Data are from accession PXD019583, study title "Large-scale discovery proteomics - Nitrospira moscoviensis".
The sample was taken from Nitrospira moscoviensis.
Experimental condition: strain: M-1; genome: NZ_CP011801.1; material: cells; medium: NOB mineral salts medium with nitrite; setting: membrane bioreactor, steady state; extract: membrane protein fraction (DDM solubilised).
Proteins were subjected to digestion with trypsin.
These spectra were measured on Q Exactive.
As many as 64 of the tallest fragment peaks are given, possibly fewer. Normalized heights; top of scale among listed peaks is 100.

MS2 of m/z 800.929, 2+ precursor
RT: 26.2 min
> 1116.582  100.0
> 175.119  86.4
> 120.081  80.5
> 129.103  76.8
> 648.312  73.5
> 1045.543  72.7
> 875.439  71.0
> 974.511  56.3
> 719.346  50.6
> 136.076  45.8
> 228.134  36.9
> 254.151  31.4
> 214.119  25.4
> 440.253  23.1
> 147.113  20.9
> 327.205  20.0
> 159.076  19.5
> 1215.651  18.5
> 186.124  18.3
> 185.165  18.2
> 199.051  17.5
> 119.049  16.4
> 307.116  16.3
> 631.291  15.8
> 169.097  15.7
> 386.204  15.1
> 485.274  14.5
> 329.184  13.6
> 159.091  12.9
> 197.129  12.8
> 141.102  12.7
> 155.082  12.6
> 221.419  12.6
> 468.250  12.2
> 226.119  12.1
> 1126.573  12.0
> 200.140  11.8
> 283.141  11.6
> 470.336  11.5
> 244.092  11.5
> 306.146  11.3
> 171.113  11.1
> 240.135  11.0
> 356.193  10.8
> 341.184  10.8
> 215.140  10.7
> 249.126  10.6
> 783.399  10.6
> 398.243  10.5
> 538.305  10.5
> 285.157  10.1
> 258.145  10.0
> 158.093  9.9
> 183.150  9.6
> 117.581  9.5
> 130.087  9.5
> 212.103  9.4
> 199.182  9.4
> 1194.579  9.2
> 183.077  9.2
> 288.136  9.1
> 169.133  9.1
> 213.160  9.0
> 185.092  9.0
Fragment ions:
y1+ 175.119
y6+ 648.312
y7+ 719.346
y8+ 875.439
y9+ 974.511
y10+ 1045.543
y11+ 1116.582
y12+ 1215.651
b2+ 159.076
b4+ 386.204
b5+ 485.274
y1-NH3+ 158.093
b3-H2O+ 254.151
b5-NH3+ 468.250
b6-H2O+ 538.305
AP-CO internal 141.102
PG internal 155.082
AP internal 169.097
VA internal 171.113
NV-CO internal 186.124
TL-H2O internal 197.129
LN-CO internal 200.140
NV internal 214.119
TL internal 215.140
APG internal 226.119
LN internal 228.134
NVA internal 285.157
LNV internal 327.205
TLN internal 329.184
NVAA internal 356.193
LNVA internal 398.243
imm F 120.081
Call: GTLNVAAVK[+27.9949]APGFGDR
ID confidence: fairly high
Mods: formylation on K9; Matched intensity: 66%; Source protein: Chaperonin GroEL (groEL, A0A0K2G9S5); Protein's organism: Nitrospira moscoviensis; Precursor neutral mass: 1599.843 Da; Order taken from the database: G1-T2, L3-N4, P11-D15